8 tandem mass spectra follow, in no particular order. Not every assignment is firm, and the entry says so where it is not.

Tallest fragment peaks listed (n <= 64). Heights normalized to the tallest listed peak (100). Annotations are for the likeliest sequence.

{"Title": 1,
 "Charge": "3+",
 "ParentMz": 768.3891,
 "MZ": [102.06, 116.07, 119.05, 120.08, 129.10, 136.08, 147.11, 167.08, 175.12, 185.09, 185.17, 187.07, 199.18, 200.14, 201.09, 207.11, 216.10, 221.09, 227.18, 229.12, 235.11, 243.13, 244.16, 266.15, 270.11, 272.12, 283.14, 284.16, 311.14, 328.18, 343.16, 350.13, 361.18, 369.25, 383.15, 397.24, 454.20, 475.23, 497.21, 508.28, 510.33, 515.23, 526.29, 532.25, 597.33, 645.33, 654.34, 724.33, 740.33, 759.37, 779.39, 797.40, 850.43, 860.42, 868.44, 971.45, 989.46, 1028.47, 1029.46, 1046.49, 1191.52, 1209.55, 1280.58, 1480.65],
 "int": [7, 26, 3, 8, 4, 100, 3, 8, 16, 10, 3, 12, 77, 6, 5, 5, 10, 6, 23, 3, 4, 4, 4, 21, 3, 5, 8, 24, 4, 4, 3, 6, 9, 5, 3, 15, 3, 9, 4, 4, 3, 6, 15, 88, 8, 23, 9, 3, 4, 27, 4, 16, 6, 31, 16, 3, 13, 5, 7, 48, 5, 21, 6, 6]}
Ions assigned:
y(1): 175.12
y(3): 361.18
y(4): 475.23
y(5): 532.25
y(6): 645.33
y(7): 759.37
y(8): 860.42
y(9): 989.46
y(10): 1046.49
y(11): 1209.55
y(12): 1280.58
b(2): 227.18
b(5): 510.33
y(9)-H2O: 971.45
y(10)-H2O: 1028.47
y(10)-NH3: 1029.46
y(10)-NH3²⁺: 515.23
a(2): 199.18
int. PS-H2O: 167.08
int. PS: 185.09
int. GE: 187.07
int. EA: 201.09
int. AY-CO: 207.11
int. TN: 216.10
int. YG: 221.09
int. AY: 235.11
int. LE: 243.13
int. PSV-H2O: 266.15
int. AGE[+14.0157]: 272.12
int. PSV: 284.16
int. AGE[+14.0157]A: 343.16
int. YGE: 350.13
int. IPSV: 397.24
int. PSVLE: 526.29
int. PSVLEA: 597.33
E immonium: 102.06
Y immonium: 136.08
Peptide call: LIPSVLEAGE[+14.0157]AYGETNIGNGER
How sure: 0.70
Runners-up: LIPSVLE[+14.0157]AGEAYGETNIGNGER (0.20); other (0.10)
Positional isomers that this scan does not fully resolve.

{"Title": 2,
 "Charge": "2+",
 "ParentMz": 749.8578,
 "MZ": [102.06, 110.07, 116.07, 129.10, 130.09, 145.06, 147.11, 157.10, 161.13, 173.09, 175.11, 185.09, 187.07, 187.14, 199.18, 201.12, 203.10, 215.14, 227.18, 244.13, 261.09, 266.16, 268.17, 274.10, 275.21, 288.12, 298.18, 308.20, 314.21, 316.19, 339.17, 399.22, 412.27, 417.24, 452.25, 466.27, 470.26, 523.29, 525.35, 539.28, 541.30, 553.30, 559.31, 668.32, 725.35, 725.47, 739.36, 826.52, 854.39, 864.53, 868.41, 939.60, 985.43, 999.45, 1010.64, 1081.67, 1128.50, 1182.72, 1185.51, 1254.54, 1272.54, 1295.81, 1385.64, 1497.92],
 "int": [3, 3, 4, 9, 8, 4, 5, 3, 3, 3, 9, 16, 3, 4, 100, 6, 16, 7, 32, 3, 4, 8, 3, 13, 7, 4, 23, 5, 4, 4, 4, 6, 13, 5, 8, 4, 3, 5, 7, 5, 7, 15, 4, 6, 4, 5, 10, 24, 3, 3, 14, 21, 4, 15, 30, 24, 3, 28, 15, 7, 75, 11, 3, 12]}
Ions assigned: no ion series assigned
Peptide call: unassigned

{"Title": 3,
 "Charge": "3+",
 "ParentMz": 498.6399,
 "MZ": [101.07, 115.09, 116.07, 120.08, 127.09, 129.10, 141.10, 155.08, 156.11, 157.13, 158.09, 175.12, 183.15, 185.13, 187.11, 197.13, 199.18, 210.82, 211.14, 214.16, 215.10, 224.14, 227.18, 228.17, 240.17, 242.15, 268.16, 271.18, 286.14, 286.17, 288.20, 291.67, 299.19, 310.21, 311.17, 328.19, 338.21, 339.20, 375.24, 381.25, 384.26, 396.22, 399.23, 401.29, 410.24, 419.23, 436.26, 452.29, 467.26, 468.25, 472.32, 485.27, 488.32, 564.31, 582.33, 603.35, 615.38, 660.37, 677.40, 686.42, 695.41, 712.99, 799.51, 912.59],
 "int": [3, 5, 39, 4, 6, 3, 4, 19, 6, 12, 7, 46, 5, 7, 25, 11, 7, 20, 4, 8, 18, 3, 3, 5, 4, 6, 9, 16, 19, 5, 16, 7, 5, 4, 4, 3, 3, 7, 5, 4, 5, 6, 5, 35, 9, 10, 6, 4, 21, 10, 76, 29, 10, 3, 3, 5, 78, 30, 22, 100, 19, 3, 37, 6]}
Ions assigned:
y(1): 175.12
y(2): 288.20
y(3): 401.29
y(4): 472.32
y(5): 615.38
y(6): 686.42
y(7): 799.51
y(8): 912.59
b(2): 242.15
b(5): 485.27
b(6): 582.33
b(7): 695.41
y(1)-NH3: 158.09
y(2)-NH3: 271.18
y(3)-NH3: 384.26
y(5)-H2O²⁺: 299.19
b(2)-H2O: 224.14
b(3)-H2O: 311.17
b(4)-H2O: 410.24
b(5)-H2O: 467.26
b(5)-NH3: 468.25
b(6)-H2O: 564.31
b(7)-H2O: 677.40
a(1): 101.07
a(2): 214.16
int. GP-CO: 127.09
int. GP: 155.08
int. LA-CO: 157.13
int. PL-CO: 183.15
int. LA: 185.13
int. SV: 187.11
int. LL-CO: 199.18
int. PL: 211.14
int. AE[+14.0157]: 215.10
int. LL: 227.18
int. GPL: 268.16
int. AE[+14.0157]A: 286.14
int. LAE[+14.0157]: 328.19
int. GPLL: 381.25
int. LAE[+14.0157]A: 399.23
Peptide call: QLSVGPLLAE[+14.0157]AIIR
How sure: 0.90

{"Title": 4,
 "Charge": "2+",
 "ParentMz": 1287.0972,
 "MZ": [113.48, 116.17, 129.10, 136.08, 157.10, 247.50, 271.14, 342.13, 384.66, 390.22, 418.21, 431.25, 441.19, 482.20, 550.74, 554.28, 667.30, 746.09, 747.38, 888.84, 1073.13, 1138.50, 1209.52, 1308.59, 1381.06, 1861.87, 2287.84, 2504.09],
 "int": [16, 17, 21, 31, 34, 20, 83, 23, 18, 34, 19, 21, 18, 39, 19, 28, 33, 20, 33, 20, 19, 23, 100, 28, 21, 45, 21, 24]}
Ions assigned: no ion series assigned
Peptide call: no peptide assigned

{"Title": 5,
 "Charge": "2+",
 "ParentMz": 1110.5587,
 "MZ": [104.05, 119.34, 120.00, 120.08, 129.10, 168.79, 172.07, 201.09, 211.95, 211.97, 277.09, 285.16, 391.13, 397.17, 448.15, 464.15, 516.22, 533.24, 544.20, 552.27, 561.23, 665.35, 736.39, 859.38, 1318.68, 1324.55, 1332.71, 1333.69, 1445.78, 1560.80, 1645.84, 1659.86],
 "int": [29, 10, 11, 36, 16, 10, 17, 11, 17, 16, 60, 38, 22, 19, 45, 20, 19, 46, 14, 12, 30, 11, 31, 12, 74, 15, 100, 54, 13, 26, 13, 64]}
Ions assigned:
y(4): 552.27
y(5): 665.35
y(6): 736.39
y(12): 1332.71
y(13): 1445.78
y(14): 1560.80
y(15): 1659.86
b(2): 277.09
b(3): 391.13
b(4): 448.15
b(5): 561.23
y(1)-H2O: 129.10
b(5)-NH3: 544.20
a(5): 533.24
int. NG: 172.07
int. NGI: 285.16
M immonium: 104.05
F immonium: 120.08
Peptide call: M[+15.9949]ENGIVDLPATLAE[+14.0157]ALEEFK
How sure: 0.80
Runners-up: other (0.20)

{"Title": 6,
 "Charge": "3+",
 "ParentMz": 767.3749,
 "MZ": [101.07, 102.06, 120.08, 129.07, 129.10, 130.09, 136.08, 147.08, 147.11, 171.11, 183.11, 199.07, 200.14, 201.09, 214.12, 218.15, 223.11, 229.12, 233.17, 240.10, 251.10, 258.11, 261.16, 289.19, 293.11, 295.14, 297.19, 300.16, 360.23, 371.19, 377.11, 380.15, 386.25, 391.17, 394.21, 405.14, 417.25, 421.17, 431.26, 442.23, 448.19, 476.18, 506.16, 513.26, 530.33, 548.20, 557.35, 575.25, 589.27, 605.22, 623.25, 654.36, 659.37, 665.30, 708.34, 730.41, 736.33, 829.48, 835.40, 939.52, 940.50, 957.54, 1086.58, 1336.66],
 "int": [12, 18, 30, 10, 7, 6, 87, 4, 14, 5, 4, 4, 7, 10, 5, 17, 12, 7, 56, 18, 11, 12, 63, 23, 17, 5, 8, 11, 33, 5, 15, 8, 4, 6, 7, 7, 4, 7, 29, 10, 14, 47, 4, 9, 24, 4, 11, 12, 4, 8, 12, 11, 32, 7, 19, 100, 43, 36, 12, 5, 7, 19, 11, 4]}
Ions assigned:
y(1): 147.11
y(2): 218.15
y(3): 289.19
y(5): 431.26
y(6): 530.33
y(7): 659.37
y(8): 730.41
y(9): 829.48
y(10): 957.54
y(11): 1086.58
y(13): 1336.66
b(2): 261.16
b(3): 360.23
b(4): 417.25
b(6): 665.30
b(7): 736.33
b(8): 835.40
y(1)-H2O: 129.10
y(1)-NH3: 130.09
y(2)-H2O: 200.14
y(10)-H2O: 939.52
y(10)-NH3: 940.50
a(2): 233.17
a(7): 708.34
int. AV: 171.11
int. AE: 201.09
int. AAA: 214.12
int. SY-CO: 223.11
int. VE: 229.12
int. EQ-H2O: 240.10
int. SY: 251.10
int. EQ: 258.11
int. YE: 293.11
int. AVE: 300.16
int. AEVA: 371.19
int. GPC[+47.9847]A: 377.11
int. ESY: 380.15
int. VGPC[+47.9847]: 405.14
int. YEQ: 421.17
int. PC[+47.9847]AVE: 548.20
Q immonium: 101.07
E immonium: 102.06
F immonium: 120.08
Y immonium: 136.08
Peptide call: FIVGPC[+47.9847]AVESYEQVAEVAAAAK
How sure: 0.40
Runners-up: other (0.60)

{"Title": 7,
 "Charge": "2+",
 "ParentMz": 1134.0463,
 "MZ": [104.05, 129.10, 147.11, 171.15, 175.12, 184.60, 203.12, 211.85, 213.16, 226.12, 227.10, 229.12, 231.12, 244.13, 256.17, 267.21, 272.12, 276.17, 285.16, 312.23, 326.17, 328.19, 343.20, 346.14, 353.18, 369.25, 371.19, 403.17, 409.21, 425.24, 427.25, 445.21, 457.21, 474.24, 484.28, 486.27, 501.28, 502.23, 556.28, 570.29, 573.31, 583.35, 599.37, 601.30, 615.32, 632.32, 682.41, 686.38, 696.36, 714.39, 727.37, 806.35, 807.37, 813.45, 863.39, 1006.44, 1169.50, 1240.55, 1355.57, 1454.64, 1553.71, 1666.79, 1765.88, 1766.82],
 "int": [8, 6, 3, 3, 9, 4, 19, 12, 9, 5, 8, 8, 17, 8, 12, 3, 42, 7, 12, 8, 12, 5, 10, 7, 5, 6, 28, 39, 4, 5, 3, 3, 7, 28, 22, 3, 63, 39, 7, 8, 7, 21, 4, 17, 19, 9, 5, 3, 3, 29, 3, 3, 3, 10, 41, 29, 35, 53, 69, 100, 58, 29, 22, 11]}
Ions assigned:
y(1): 175.12
y(2): 276.17
y(4): 501.28
y(5): 632.32
y(6): 806.35
y(7): 863.39
y(8): 1006.44
y(9): 1169.50
y(10): 1240.55
y(11): 1355.57
y(12): 1454.64
y(13): 1553.71
y(14): 1666.79
y(15): 1765.88
b(2): 231.12
b(3): 346.14
b(4): 403.17
b(5): 502.23
b(6): 601.30
b(7): 714.39
b(8): 813.45
b(16): 1766.82
a(2): 203.12
a(5): 474.24
a(6): 573.31
int. VL: 213.16
int. PQ: 226.12
int. GVV: 256.17
int. VDG: 272.12
int. VVL: 312.23
int. GVVL: 369.25
int. VDGV: 371.19
int. LVVD: 427.25
M immonium: 104.05
Peptide call: MVDGVVLVVDAYE[+14.0157]GC[+71.0371]MPQTR
How sure: 0.40
Runners-up: other (0.60)

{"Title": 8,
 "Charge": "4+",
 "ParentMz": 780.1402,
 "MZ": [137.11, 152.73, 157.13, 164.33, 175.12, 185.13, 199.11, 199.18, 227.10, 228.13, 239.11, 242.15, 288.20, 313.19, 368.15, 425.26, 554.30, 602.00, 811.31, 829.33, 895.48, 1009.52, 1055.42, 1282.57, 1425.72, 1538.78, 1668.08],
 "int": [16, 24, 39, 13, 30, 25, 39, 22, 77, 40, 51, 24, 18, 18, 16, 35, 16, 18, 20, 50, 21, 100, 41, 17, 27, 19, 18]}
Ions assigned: no ion series assigned
Peptide call: unknown

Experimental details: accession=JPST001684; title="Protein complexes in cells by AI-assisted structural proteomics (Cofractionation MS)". Sampled organism(s): Bacillus subtilis subsp. subtilis str. 168. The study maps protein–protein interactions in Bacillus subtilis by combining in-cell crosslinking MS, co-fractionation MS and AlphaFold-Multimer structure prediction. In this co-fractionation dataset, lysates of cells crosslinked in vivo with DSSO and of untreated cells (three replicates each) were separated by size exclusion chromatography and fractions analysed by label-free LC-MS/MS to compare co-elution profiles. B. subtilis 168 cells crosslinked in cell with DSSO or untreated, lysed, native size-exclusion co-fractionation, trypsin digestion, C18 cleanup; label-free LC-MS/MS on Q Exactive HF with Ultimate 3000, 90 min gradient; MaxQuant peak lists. The protease here was trypsin.